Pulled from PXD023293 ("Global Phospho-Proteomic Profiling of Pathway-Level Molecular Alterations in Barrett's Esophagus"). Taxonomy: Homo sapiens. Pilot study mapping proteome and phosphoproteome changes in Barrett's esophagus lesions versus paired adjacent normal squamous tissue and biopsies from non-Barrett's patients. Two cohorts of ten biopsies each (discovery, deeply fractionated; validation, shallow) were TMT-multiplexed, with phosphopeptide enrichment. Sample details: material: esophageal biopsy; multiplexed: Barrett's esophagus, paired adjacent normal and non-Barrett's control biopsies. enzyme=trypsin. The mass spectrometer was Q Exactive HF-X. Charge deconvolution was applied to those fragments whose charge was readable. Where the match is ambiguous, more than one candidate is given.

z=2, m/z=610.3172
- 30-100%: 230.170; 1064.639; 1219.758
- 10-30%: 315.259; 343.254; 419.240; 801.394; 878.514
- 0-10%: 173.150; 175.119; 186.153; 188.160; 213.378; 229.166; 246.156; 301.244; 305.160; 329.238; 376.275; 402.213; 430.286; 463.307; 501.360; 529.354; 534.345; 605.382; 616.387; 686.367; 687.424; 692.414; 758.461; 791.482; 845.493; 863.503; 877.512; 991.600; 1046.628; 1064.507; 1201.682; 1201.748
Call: [+229.1629]-VNNEDPFR
Confidence: 90%
Alternatives: none
Chemical formula: C50[13C]4H83N14[15N]O17
Explained intensity: 24%
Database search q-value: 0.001
Protein match: Epidermal growth factor receptor substrate 15 (EPS15, P42566)
Protein positions: 733-740
Order taken from the database: N2-E4, P6-F7
Assigned peaks: 175.119 y1 | 419.240 y3 | 329.238 b1 | 686.367 b4 | 801.394 b5 | 305.160 y2-NH3 | 402.213 y3-NH3 | 301.244 a1 | 230.170 whole tag